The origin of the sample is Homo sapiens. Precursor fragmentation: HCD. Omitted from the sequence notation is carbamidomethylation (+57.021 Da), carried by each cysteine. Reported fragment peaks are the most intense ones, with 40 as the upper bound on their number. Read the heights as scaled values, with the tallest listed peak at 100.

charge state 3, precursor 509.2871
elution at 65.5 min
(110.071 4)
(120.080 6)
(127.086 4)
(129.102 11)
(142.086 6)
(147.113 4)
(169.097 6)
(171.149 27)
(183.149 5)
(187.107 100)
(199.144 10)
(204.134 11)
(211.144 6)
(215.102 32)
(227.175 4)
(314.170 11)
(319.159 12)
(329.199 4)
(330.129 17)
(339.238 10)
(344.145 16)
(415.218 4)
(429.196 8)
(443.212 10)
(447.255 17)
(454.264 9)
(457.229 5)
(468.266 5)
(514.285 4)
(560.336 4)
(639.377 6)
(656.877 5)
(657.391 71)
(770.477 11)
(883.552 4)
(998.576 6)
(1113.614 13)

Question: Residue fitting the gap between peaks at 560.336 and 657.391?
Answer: Measured gap 97.055 versus residue mass 97.053: a match to proline (P).

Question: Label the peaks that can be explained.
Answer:
147.11: y1 +K
204.13: y2 +G
319.16: y3 +D
447.26: y4 +K
560.34: y5 +I
657.39: y6 +P
329.20: y6++
770.48: y7 +L
883.55: y8 +L
998.58: y9 +D
1113.61: y10 +D
215.10: b2 +DV
314.17: b3 +V
129.10: y1-H2O
639.38: y6-H2O
187.11: a2
171.15: internal VV-CO
183.15: internal LP-CO
199.14: internal VV
211.14: internal LP
227.18: internal LL
330.13: internal VDD
339.24: internal PIK
344.15: internal DDL
429.20: internal VVDD
443.21: internal VDDL
454.26: internal PIKD
457.23: internal DDLL

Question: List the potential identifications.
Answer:
- DVVVDDLLPIKDGK	99%

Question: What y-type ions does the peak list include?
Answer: y1, y2, y3, y4, y5, y6, y7, y8, y9 and y10.

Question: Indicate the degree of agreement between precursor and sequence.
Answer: Computed m/z 509.2873, giving -0.3 ppm error.

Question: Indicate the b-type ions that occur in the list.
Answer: b2 and b3.